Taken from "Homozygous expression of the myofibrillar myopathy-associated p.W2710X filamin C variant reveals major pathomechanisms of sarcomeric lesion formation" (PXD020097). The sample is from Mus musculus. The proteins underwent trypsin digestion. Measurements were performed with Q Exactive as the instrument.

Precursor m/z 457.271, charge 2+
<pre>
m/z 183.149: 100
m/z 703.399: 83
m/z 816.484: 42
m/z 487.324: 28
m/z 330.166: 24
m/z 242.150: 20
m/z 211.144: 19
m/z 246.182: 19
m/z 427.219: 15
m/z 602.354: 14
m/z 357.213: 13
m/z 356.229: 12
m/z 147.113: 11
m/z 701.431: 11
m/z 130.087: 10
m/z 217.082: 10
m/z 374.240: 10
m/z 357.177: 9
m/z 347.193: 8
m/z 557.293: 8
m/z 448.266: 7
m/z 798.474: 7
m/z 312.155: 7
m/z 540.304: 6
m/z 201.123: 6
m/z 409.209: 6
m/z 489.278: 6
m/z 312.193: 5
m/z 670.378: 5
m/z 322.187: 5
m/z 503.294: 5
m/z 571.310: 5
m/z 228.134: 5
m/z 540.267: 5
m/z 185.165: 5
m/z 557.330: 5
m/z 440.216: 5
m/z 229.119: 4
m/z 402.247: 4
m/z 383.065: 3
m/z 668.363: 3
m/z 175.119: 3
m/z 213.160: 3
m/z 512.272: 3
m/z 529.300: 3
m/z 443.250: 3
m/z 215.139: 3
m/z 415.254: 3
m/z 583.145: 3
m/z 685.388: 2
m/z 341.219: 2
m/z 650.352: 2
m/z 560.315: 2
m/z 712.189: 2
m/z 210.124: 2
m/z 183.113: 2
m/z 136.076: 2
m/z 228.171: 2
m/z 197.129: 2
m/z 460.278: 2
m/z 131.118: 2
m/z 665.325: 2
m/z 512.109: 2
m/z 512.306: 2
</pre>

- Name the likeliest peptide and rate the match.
  PLTDLQVK (prob. 0.99)

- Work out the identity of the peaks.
  147.113: y1
246.182: y2
374.240: y3
487.324: y4
602.354: y5
703.399: y6
816.484: y7
211.144: b2
312.193: b3
427.219: b4
540.304: b5
668.363: b6
130.087: y1-NH3
228.171: y2-H2O
356.229: y3-H2O
357.213: y3-NH3
685.388: y6-H2O
798.474: y7-H2O
409.209: b4-H2O
650.352: b6-H2O
183.149: a2
512.306: a5
448.266: prec-H2O^2+
197.129: LT-H2O internal
201.123: DL-CO internal
215.139: LT internal
217.082: TD internal
228.134: QV internal
229.119: DL internal
242.150: LQ internal
312.155: LTD-H2O internal
330.166: LTD internal
341.219: LQV internal
357.177: DLQ internal
443.250: LTDL internal

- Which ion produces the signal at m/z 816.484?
  m/z 816.484 is due to y7, that is, the last 7 residues (LTDLQVK), charge 1+.